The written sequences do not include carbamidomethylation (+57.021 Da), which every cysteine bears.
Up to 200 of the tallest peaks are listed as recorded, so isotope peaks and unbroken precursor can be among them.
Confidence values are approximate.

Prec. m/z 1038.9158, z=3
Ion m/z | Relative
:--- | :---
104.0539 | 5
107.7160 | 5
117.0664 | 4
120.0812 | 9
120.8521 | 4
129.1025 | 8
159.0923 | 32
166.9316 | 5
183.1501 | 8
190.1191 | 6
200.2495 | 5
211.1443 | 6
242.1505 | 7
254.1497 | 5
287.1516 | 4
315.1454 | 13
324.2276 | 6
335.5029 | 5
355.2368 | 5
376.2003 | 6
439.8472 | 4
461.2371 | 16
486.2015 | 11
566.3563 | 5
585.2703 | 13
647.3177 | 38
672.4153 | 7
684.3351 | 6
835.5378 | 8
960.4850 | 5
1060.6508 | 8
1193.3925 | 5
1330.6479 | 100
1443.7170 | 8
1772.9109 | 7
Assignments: y4 461.2371, y5 +W 647.3177, y8 +DVV 960.4850, y11 +PLC 1330.6479, y12 +L 1443.7170, b8 835.5378, b11 +GPA 1060.6508, b14++ +IGL 672.4153, y1-H2O 129.1025, int(PI-CO) 183.1501, int(PI) 211.1443, int(AIG) 242.1505, int(PII) 324.2276, int(AIGL) 355.2368, int(PLCD) 486.2015, int(PLCDV) 585.2703, int(PLCDVV) 684.3351, W immonium 159.0923
First choice: KPIIVAVNGPAIGLGASILPLCDVVWANEK
Reliability: fairly high, 90%
Other candidates: -
Mods: only the fixed ones
Monoisotopic mass: 3113.7311 Da
Explained intensity: 75%
Bonds covered: 8 of 29
Source protein: Chromodomain Y-like protein (CDYL, Q9Y232)
Location: 439-468
Taxon: Homo sapiens
Observed mass: 3113.726 Da

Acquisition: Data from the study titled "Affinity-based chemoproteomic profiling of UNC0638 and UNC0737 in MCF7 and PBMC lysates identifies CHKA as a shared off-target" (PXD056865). Derived from Homo sapiens. Protease for the digest: trypsin. Instrument for these spectra: Q Exactive. Where isotope peaks gave a fragment's charge, it was converted to its singly charged m/z.